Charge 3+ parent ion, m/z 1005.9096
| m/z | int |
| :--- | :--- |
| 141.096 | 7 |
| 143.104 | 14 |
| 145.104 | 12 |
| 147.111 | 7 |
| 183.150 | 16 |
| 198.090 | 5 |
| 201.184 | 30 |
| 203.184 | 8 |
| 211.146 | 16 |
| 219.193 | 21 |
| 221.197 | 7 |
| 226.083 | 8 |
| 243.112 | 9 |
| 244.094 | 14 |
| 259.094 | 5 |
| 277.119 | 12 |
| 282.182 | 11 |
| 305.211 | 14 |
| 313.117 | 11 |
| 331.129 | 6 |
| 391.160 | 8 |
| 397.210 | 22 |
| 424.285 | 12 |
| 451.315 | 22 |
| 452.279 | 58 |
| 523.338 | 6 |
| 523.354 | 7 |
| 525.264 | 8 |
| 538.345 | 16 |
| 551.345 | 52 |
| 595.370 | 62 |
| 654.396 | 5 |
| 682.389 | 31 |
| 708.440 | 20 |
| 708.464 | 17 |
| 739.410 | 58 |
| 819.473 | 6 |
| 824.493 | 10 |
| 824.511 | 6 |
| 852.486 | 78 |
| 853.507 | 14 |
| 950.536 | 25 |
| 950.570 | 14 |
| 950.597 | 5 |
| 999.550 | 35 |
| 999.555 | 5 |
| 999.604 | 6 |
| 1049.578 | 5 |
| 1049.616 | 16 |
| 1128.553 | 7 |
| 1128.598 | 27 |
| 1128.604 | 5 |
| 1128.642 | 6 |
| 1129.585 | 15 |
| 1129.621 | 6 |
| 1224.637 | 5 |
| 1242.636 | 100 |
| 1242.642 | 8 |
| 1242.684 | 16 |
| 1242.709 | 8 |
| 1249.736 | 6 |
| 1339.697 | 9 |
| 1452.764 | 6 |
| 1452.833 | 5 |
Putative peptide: (+304.21)-FVMGLFENPLADQSLVNQLGSK(+304.21)
Probability: 0.99
Formula: C122[13C]14H219N33[15N]2O39S
Precursor mass error: +23.5 ppm
Cleavages seen: 17 of 21
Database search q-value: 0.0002
Neutral mass: 3014.707 Da
Order not fixed by the main ion series: A11-Q13, S14-L15, N17-Q18
Fragment assignments:
- b5, 852.486
- y3, 595.370
- b1, 452.279
- b4, 739.410
- b2, 551.345
- b3, 682.389
- y1, 451.315
- y4, 708.464
- y7, 1049.616
- y2, 538.345
- y6, 950.570
- tag ion, 305.211
- a1, 424.285
- int FE, 277.119
- int PLA, 282.182
- a5, 824.493
- b9, 1339.697
- int FEN, 391.160
- b8, 1242.642
- int PLADQ, 525.264
- a2, 523.354
- y9, 1249.736
- y5-NH3, 819.473
- b10, 1452.764
- b6, 999.555
- b7, 1128.604
- b8-H2O, 1224.637
- a3, 654.396

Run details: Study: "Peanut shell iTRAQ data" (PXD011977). Source organism: Arachis hypogaea. Digestion protease: trypsin. Analysis was carried out on TripleTOF 5600.